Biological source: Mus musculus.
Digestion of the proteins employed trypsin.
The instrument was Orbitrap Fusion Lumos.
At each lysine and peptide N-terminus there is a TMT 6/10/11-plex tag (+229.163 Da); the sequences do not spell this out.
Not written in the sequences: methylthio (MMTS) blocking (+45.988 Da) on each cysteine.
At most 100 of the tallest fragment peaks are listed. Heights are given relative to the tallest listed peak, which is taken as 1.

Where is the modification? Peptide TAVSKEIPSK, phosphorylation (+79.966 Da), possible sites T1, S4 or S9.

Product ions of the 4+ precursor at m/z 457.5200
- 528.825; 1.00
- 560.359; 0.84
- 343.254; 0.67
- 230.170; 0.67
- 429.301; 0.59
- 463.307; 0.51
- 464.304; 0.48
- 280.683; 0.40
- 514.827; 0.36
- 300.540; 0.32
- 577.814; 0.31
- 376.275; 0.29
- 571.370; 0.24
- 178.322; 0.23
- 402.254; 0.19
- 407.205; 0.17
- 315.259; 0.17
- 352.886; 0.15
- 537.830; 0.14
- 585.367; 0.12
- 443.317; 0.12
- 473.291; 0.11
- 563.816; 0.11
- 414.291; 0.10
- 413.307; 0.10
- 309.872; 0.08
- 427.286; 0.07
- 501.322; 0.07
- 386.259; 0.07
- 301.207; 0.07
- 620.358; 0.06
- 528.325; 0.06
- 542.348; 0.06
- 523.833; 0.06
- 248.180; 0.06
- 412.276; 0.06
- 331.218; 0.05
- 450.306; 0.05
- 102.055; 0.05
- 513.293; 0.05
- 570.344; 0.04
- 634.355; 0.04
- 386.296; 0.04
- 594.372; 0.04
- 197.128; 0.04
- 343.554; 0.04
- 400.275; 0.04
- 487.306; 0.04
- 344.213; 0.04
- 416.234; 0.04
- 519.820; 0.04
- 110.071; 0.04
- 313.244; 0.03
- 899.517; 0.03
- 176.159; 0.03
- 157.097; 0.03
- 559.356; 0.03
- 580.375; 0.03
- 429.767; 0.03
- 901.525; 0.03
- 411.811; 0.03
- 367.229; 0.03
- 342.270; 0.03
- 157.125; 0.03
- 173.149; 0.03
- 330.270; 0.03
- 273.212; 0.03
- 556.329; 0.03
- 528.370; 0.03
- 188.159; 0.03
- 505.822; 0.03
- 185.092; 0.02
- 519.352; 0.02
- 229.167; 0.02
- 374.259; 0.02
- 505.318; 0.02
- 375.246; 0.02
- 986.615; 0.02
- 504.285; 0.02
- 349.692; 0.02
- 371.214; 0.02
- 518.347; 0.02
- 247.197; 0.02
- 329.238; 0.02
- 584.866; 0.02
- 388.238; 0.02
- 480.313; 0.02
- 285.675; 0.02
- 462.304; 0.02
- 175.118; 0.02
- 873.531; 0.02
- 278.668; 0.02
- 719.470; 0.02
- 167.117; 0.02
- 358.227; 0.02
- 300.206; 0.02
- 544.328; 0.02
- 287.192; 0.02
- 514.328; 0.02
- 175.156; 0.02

Site = S4; peptide = TAVS[+79.9663]KEIPSK. Evidence: b1 at 331.218, b2 at 402.254 and b3 at 501.322. Fits S4. Does not fit T1. The ion evidence from y3++ at 280.683, y2 at 463.307 and y3 at 560.359 matches a modified S4 and not a modification on S9.

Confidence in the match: 99%
Annotated peaks: 528.825 = b6-H3PO4++, 560.359 = y3, 230.170 = intact tag, 463.307 = y2, 464.304 = b5-H3PO4++, 280.683 = y3++, 577.814 = b6++, 376.275 = y1, 571.370 = y6-H2O++, 402.254 = b2, 585.367 = b7-H3PO4++, 501.322 = b3, 542.348 = y3-H2O, 331.218 = b1, 102.055 = imm(E), 513.293 = b5++, 570.344 = b4-H3PO4, 634.355 = b7++, 487.306 = int(KE), 157.097 = int(PS-CO), 580.375 = y6++, 185.092 = int(PS), 374.259 = a2, 504.285 = b5-H2O++